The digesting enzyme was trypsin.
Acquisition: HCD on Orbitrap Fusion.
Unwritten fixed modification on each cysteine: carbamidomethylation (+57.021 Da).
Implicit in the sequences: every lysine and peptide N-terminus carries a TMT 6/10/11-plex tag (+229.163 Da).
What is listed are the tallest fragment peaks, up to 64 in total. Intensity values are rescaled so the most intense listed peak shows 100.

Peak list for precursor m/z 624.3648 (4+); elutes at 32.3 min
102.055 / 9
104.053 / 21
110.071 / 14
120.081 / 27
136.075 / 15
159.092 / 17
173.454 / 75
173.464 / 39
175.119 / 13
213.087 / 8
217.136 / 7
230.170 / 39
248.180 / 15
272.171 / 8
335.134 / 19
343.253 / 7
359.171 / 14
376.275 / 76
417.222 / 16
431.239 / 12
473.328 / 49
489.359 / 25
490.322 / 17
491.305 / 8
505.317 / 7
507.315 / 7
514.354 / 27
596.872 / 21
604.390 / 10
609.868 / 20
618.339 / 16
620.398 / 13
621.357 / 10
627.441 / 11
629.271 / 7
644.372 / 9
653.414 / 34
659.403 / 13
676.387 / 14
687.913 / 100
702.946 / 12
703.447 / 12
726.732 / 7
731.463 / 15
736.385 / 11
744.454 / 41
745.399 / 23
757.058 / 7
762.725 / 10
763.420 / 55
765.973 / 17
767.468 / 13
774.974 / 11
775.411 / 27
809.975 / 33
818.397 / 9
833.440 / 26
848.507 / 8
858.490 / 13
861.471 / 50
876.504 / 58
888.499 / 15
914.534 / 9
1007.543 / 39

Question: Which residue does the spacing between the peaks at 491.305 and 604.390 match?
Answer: For a gap of 113.085, the match is leucine or isoleucine (L/I), with residue mass 113.084.

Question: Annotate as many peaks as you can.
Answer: 687.913 y(8)^2 | 376.275 y(1) | 876.504 b(6) | 763.420 b(5) | 861.471 y(5) | 744.454 y(9)^2 | 230.170 intact tag | 1007.543 b(7) | 809.975 y(10)^2 | 514.354 int. GVK | 120.081 imm(F) | 104.053 imm(M) | 609.868 y(6)^2 | 490.322 b(2) | 676.387 b(4) | 858.490 b(6)-H2O | 659.403 y(7)^2 | 431.239 y(5)^2 | 627.441 int. IGVK | 604.390 y(3) | 102.055 imm(E) | 848.507 a(6) | 491.305 y(2) | 343.253 b(1)

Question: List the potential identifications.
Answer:
1. IFGESIMIGVKPCIDK: confident

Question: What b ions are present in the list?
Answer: b1, b2, b4, b5, b6 and b7.